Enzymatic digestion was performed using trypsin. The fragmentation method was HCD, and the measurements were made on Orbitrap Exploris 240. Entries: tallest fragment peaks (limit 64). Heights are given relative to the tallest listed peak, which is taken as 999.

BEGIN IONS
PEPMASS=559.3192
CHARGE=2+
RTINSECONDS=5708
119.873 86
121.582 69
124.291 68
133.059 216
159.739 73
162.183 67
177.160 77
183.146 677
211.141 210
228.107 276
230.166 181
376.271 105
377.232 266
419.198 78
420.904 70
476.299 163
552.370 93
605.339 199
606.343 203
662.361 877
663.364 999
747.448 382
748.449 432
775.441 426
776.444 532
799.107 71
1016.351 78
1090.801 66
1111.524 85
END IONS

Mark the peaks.
* 133.059 = y1 +N
* 377.232 = b1 +[+229.1629]-F
* 476.299 = b2 +V
* 605.339 = b3 +E
* 662.361 = b4 +G
* 775.441 = b5 +L
* 747.448 = a5
* 230.166 = intact tag

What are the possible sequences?
1. [+229.1629]-FVEGLPIN (99%)

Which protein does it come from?
Malate dehydrogenase, cytoplasmic (Mdh1, P14152), residues 299 to 306.

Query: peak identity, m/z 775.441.
Ion: b5. m/z: 775.441. Corresponds to the first 5 residues (FVEGL), charge 1+.

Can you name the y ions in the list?
y1.

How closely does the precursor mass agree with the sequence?
Since the calculated m/z is 559.3264, the error works out to -12.8 ppm.